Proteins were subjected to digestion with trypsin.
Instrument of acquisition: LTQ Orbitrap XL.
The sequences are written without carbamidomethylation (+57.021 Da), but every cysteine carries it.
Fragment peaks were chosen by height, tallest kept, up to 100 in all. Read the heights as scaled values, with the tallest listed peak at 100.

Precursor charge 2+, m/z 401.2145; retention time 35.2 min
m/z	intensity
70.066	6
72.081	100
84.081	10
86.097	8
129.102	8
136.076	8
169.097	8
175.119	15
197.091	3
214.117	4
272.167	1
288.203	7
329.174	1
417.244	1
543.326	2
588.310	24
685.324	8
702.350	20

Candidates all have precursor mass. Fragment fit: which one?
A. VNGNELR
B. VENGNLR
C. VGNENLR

Answer: A

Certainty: 99%
Assigned peaks: V immonium 72.081, L/I immonium 86.097, y1 175.119, b2-17 197.091, b2 214.117, y2 288.203, y3 417.244, y5 588.310, y6-17 685.324, y6 702.350